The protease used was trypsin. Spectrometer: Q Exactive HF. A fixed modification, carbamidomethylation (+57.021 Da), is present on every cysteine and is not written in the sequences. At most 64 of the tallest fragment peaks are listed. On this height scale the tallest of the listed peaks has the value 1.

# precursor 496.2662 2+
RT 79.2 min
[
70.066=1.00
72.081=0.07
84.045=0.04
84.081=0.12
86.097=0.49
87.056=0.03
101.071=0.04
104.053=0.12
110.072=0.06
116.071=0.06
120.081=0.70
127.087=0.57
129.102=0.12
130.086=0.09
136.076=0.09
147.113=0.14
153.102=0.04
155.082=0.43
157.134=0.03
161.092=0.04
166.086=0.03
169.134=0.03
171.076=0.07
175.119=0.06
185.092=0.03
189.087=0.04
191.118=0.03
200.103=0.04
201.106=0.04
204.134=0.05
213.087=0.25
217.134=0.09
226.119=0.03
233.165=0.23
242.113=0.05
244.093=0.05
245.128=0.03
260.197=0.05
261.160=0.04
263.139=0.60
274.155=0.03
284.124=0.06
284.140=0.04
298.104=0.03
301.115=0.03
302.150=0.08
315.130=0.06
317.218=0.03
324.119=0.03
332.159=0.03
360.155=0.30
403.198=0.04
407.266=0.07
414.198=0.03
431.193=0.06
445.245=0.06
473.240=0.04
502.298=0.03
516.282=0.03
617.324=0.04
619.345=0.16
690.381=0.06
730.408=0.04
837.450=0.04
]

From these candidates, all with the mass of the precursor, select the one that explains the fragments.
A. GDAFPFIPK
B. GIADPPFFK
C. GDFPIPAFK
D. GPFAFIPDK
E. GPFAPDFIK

GPFAPDFIK, listed as E.

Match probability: 0.99
Annotated peaks: 70.066: immonium P | 84.081: immonium K-NH3 | 86.097: immonium L/I | 120.081: immonium F | 127.087: a2+ | 129.102: y1-H2O+ | 130.086: y1-NH3+ | 147.113: y1+ | 155.082: b2+ | 185.092: int. PD-CO | 213.087: int. PD | 217.134: int. PF-CO | 233.165: int. FI-CO | 245.128: int. PF | 260.197: y2+ | 261.160: int. FI | 274.155: a3+ | 284.124: int. APD | 284.140: b3-H2O+ | 302.150: b3+ | 360.155: int. PDF | 407.266: y3+ | 431.193: int. FAPD | 473.240: int. PDFI | 619.345: y5+ | 690.381: y6+ | 837.450: y7+